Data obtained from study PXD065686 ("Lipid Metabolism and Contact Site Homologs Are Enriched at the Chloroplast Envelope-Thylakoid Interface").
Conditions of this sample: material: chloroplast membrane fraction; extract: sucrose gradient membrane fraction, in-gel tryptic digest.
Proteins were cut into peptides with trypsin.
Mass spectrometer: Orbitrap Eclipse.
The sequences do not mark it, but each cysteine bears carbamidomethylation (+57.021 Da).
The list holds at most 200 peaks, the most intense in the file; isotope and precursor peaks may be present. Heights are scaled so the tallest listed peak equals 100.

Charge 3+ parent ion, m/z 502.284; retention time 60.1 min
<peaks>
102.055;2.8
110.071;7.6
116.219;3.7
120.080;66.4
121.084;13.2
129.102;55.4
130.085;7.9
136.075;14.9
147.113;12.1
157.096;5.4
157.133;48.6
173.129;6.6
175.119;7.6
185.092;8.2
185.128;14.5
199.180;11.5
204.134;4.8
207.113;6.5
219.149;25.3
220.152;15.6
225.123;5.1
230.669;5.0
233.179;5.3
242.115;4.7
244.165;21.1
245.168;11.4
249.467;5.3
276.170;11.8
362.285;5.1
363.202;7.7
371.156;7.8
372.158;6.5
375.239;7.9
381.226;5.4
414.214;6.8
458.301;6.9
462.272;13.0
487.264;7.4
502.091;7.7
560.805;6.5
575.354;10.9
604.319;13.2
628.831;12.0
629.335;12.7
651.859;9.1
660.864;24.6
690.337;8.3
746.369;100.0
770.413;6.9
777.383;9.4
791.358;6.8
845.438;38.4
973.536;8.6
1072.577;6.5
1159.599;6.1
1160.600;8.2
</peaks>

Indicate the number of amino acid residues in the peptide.
Peptide length = 14 residues.

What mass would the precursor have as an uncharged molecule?
A neutral mass of 1503.830 Da follows from (m/z − 1.00728) × 3.

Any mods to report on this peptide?
No, there is none to report.

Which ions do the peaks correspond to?
147.113 y1, 204.134 y2, 746.369 y7, 845.438 y8, 973.536 y9, 487.264 y9^2+, 560.805 y10^2+, 604.319 y11^2+, 660.864 y12^2+, 185.128 b2, 129.102 y1-18, 130.085 y1-17, 414.214 y8-18^2+, 651.859 y12-18^2+, 157.133 a2, 276.170 internal FK, 363.202 internal SFK, 375.239 internal FKV, 462.272 internal SFKV, 102.055 imm E, 120.080 imm F, 121.084 imm F isotope

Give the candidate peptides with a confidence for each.
AILSFKVPEQTSGK (secure)

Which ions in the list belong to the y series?
y1, y2, y7, y8, y9, y10, y11 and y12.

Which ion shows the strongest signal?
Peak m/z 746.369 -> y7: the last 7 residues (PEQTSGK), charge 1+.

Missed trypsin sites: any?
1 missed: after K6.

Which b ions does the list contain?
b2.